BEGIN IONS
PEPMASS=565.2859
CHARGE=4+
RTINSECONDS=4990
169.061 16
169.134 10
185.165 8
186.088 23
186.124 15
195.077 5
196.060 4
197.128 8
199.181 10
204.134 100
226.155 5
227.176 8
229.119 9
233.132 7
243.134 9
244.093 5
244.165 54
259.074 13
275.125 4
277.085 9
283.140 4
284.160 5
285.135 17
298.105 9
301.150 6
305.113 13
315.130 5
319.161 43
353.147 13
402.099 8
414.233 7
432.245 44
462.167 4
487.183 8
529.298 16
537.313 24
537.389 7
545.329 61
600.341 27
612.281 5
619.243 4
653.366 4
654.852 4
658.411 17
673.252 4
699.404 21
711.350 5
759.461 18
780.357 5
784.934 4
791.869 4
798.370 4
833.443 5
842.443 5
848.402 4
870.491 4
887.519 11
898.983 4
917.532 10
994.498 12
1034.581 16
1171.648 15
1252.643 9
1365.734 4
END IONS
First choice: ANEM(+15.99)LDIFHHFQTLLLDGK (prob. 99%)
Mods: oxidation on M4 | Chemical formula: C102H156N26O30S | Calculated mass: 2257.1201 Da | From protein: Methyltransferase (SMACR_07622, A0A8S8ZDI5) | Residues: 138-156 | Taxon: Sordaria macrospora | Precursor neutral mass: 2257.114 Da | Stretches of unproven order: A1-N2, I7-F8, G18-K19
Fragment matches: b2-NH3 169.061; b2 186.088; y2-H2O 186.124; internal-LL-CO 199.181; y2 204.134; internal-LL 227.176; internal-LD 229.119; internal-NE 244.093; internal-EM(+15.99)-H2O 259.074; internal-HH 275.125; internal-EM(+15.99) 277.085; internal-FH 285.135; b3-NH3 298.105; y3-H2O 301.150; b3 315.130; y3 319.161; y4-H2O 414.233; y4 432.245; b4 462.167; y5 545.329; y11(2+) 654.852; y6 658.411; b6-NH3 673.252; y7 759.461; y13(2+) 784.934; y14-H2O(2+) 833.443; y14(2+) 842.443; b14-H2O(2+) 848.402; y8-NH3 870.491; y8 887.519; y15(2+) 898.983; y9 1034.581; y10 1171.648
Probably co-isolated: FGPYFVSPVVAGLDPK/3 at m/z 564.97, with y2 244.165; y5 529.298; b5 612.281; y7 699.404; b6 711.350; b9 994.498

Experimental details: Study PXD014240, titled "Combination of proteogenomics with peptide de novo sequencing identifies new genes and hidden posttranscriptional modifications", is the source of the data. The sample comes from Sordaria macrospora. Sample details: strain: R19027 (wild type); genotype: wild type; genome: PRJNA391581; material: mycelium; time: 7 days; medium: BMM liquid medium; method: trypsin digestion, pH 8. The enzyme used for digestion was trypsin.